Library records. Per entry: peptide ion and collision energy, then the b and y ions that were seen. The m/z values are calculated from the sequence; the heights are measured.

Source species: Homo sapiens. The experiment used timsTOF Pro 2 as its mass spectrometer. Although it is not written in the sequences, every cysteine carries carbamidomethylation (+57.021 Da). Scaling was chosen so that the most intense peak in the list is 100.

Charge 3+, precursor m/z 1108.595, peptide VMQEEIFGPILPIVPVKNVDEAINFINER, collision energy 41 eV
359.175 21 b3
453.246 48 y7++
488.217 48 b4
617.260 46 b5
730.344 24 b6
792.400 22 y6
877.412 22 b7
879.463 100 y15++
905.484 26 y7
928.997 68 y16++
934.434 9 b8
976.521 22 y8
1034.065 19 y18++
1144.571 36 b10
1195.676 9 y21++
1220.591 37 y10
1224.187 52 y22++
1257.655 54 b11
1297.721 52 y23++
1354.263 27 y24++
1354.708 22 b12
1467.792 23 b13
1483.305 35 y26++
1566.860 21 b14

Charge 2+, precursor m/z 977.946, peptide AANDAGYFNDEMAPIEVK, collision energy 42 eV
246.181 21 y2
257.124 29 b3
372.151 14 b4
375.224 22 y3
443.188 23 b5
488.308 23 y4
500.210 23 b6
585.361 100 y5
656.398 34 y6
663.273 27 b7
787.438 19 y7
810.342 17 b8
916.481 6 y8
924.385 6 b9
1031.508 12 y9
1039.412 28 b10
1145.551 14 y10
1168.454 22 b11
1292.619 20 y11
1299.495 5 b12
1370.532 12 b13
1455.682 13 y12
1512.704 15 y13
1580.669 27 b15
1583.741 15 y14
1698.768 6 y15

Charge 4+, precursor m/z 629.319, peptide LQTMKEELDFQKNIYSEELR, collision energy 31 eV
242.150 23 b2
288.203 68 y2
343.198 50 b3
398.695 21 y6++
430.713 55 b7++
546.288 20 y4
576.306 94 y9++
633.320 96 y5
713.870 22 y11++
746.379 39 b12++
796.384 100 y6
803.401 20 b13++
859.943 29 b14++
860.418 27 b7
909.468 34 y7
956.968 50 y15++
1023.511 19 y8
1086.536 43 y17++
1088.529 9 b9
1151.605 28 y9

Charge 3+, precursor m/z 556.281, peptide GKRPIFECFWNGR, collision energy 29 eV
342.225 46 b3
346.183 36 y3
414.740 19 b7++
439.278 59 b4
532.263 100 y4
552.362 39 b5
558.240 33 y8++
568.289 36 b9++
679.331 59 y5
699.430 51 b6
741.359 77 y11++
805.406 80 y12++
828.473 34 b7
839.362 99 y6
968.404 33 y7
1115.473 16 y8

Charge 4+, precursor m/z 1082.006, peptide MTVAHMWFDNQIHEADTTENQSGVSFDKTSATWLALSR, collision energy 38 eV
446.272 13 y4
540.260 56 b5
671.300 35 b6
791.915 100 y14++
846.483 13 y7
870.885 97 b14++
917.520 26 y8
1004.448 29 b8
1034.526 26 y19++
1426.178 23 y26++

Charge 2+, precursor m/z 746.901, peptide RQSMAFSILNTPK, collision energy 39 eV
244.166 67 y2
345.213 60 y3
459.256 45 y4
572.340 100 y5
574.277 28 b5
721.345 10 b6
772.456 40 y7
808.377 26 b7
921.461 30 b8
1034.545 14 b9
1121.602 61 y10
1148.588 47 b10
1249.636 10 b11

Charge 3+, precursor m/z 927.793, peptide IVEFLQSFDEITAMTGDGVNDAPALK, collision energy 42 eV
260.197 57 y2
331.234 28 y3
342.202 40 b3
428.287 100 y4
489.271 31 b4
499.324 61 y5
500.259 16 y10++
579.293 32 y12++
602.355 59 b5
614.351 73 y6
644.814 7 y13++
680.332 50 y14++
728.394 44 y7
730.413 22 b6
730.856 16 y15++
817.445 22 b7
827.462 54 y8
884.484 45 y9
964.514 17 b8
999.511 43 y10
1056.532 47 y11
1079.541 36 b9
1157.580 46 y12
1208.583 30 b10
1288.620 51 y13
1321.667 24 b11
1359.657 17 y14
1422.715 7 b12
1460.705 9 y15

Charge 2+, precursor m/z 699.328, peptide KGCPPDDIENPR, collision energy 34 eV
272.172 53 y2
346.154 72 b3
515.257 49 y4
655.287 49 b6
743.368 100 y6
955.448 28 y8
1052.501 89 y9
1126.483 23 b10

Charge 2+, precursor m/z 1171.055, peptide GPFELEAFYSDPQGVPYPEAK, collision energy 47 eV
302.150 100 b3
431.193 29 b4
444.245 55 y4
544.277 30 b5
673.319 36 b6
704.361 47 y6
744.356 62 b7
860.451 23 y8
891.425 21 b8
1054.488 11 b9
1085.563 11 y10
1256.547 10 b11
1287.622 11 y12
1637.748 11 b15
1668.790 10 y15

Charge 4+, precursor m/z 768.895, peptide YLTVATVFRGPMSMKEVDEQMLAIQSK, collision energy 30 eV
234.145 100 y2
277.155 75 b2
477.271 14 b4
546.325 39 y5
554.811 74 b10++
603.338 58 b11++
659.409 78 y6
1013.510 46 b18++
1162.577 55 y10
1212.608 38 y21++